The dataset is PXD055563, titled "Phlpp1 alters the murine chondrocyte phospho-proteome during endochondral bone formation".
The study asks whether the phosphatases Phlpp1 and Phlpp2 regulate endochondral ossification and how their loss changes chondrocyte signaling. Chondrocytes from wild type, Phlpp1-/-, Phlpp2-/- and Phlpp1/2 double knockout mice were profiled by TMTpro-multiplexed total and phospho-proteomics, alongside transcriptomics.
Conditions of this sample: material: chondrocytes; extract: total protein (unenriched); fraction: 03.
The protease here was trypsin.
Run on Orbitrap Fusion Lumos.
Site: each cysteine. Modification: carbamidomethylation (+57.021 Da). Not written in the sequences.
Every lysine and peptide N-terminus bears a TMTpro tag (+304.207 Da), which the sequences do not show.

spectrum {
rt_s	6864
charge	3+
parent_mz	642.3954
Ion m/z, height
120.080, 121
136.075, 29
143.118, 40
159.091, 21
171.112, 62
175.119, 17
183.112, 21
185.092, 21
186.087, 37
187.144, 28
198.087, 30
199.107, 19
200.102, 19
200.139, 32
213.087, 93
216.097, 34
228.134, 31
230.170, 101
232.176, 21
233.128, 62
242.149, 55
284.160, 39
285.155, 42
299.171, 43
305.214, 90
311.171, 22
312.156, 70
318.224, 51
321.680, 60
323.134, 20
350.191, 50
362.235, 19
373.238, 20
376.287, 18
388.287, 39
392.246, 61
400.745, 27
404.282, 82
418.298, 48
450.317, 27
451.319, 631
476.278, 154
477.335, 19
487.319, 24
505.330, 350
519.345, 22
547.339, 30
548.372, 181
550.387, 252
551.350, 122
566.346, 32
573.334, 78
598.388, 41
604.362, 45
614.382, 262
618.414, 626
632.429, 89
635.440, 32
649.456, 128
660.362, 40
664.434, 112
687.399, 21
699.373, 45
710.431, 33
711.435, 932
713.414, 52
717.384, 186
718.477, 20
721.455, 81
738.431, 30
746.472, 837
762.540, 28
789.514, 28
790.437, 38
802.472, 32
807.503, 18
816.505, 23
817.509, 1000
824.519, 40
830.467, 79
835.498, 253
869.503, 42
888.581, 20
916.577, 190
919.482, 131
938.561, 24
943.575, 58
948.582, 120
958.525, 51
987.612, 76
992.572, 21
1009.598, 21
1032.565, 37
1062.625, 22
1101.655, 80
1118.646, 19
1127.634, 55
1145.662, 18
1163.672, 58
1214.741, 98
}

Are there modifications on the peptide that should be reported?
No, none to report.

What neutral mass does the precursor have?
Computed: 1924.164 Da. Method: (m/z − 1.00728) × 3.

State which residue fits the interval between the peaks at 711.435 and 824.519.
The gap is 113.084, which matches leucine or isoleucine (L/I), residue mass 113.084.

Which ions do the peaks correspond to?
y1: 451.319
y2: 614.382
y3: 711.435
y4: 824.519
y5: 938.561
y6: 1009.598
b1: 392.246
b2: 505.330
b3: 618.414
b4: 746.472
b5: 817.509
b6: 916.577
b7: 987.612
b8: 1101.655
b9: 1214.741
y6-NH3: 992.572
b2-H2O: 487.319
a2: 477.335
a4: 718.477
a5: 789.514
a6: 888.581
int(AV-CO): 143.118
int(AV): 171.112
int(AN): 186.087
int(QA): 200.102
int(NL-CO): 200.139
int(NL): 228.134
int(LQ): 242.149
int(VAN): 285.155
int(QAV): 299.171
imm(Y): 136.075
intact tag: 305.214

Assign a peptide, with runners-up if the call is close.
SLLQAVANLPYK (99%)

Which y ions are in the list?
y1, y2, y3, y4, y5 and y6.